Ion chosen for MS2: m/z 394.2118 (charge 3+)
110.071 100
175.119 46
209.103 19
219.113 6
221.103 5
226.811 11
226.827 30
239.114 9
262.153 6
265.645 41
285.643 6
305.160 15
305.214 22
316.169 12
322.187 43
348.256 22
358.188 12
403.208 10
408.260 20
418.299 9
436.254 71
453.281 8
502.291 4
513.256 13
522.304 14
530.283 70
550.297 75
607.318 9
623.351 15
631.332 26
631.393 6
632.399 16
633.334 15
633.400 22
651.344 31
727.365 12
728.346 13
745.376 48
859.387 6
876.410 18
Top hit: [TMTpro]-MNTHAFR (99%)
Modifications: a TMTpro tag on the N-terminus
Chemical formula: C45[13C]7H82N14[15N]2O13S
Precursor error: -0.7 ppm
Matched intensity: 79%
Bonds covered: 5 of 6
Source protein: SAM-dependent methyltransferase (Bd3292, Q6MI77)
Location: 359-365
Taxon: Bdellovibrio bacteriovorus
Measured neutral mass: 1179.614 Da
Fragment ions:
imm H 110.071
y1 175.119
HA internal 209.103
AF internal 219.113
TH-H2O internal 221.103
TH internal 239.114
y4^2 265.645
y2-NH3 305.160
whole tag 305.214
y5^2 316.169
y2 322.187
a1 408.260
b1 436.254
y4-NH3 513.256
a2 522.304
y4 530.283
b2 550.297
a3 623.351
y5 631.332
b3-H2O 633.334
b3 651.344
y6-H2O 727.365
y6-NH3 728.346
y6 745.376

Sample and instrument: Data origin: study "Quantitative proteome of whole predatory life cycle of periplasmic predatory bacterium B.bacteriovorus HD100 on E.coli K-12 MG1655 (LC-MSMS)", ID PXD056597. The sample under study is from Bdellovibrio bacteriovorus HD100. The sample: strain: HD100 and K-12 MG1655; material: cell pellet; genotype: wild type; medium: Ca/HEPES buffer. The proteins underwent trypsin digestion. Mass spectrometer used: Orbitrap Fusion Lumos.